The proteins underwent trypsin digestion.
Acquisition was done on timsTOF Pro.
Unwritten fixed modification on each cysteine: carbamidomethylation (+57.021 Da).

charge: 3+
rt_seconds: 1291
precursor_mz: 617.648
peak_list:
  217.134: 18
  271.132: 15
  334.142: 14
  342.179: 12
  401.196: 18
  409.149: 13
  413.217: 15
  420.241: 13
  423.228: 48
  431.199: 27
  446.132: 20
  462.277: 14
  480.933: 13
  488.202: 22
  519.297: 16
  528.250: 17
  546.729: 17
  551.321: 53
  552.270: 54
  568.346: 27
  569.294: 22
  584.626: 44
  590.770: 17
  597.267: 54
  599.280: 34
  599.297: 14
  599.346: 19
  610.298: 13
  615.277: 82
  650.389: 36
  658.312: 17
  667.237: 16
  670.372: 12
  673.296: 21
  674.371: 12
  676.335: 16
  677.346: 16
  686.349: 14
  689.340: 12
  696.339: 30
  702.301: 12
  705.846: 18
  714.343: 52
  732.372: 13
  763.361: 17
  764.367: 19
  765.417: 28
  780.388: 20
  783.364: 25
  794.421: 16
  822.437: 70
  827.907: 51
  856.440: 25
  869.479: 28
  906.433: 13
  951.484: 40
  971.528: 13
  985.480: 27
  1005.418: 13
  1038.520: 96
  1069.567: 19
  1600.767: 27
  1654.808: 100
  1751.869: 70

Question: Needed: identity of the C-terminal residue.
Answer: Lysine (K).

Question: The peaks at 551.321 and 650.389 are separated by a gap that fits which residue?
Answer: A difference of 99.068 is observed; it matches valine (V), residue mass 99.068.

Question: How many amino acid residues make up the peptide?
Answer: It contains 17 residues.

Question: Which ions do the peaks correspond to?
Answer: 423.228 = y3, 551.321 = y4, 650.389 = y5, 765.417 = y6, 822.437 = y7, 951.484 = y8, 1038.520 = y9, 569.294 = y10++, 705.846 = y13++, 1654.808 = y15, 827.907 = y15++, 552.270 = y15+++, 1751.869 = y16, 584.626 = y16+++, 714.343 = b7, 696.339 = b7-H2O, 334.142 = FAD internal, 413.217 = PPFA internal, 528.250 = PPFAD internal, 615.277 = PPFADS internal

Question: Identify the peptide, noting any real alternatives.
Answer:
1. VPPFADSVSEGDVKFEK [confident]